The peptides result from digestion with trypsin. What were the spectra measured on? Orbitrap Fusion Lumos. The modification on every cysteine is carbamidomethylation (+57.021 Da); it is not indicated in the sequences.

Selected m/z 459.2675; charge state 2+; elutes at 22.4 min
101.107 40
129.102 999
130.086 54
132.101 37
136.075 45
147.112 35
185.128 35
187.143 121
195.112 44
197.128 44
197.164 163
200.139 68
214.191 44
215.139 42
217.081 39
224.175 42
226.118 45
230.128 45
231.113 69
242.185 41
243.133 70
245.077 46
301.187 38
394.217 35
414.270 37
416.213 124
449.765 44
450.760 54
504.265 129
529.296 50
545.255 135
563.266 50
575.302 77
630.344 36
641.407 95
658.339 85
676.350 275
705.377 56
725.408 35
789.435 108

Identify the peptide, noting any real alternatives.
KITAKDEI 0.99

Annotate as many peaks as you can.
101.107: a1, 132.101: y1, 214.191: a2, 224.175: b2-H2O, 242.185: b2, 243.133: y2-H2O, 301.187: int. TAK, 414.270: b4, 416.213: int. TAKD, 504.265: y4, 575.302: y5, 658.339: y6-H2O, 676.350: y6, 789.435: y7

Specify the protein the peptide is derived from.
Major facilitator superfamily MFS_1 (Fjoh_1261, A5FKH0), residues 399 to 406.

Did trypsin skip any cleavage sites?
No cut occurred after K1 and K5, so the count is 2.

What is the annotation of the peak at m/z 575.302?
At m/z 575.302: y5, corresponding to the last 5 residues (AKDEI), charge 1+.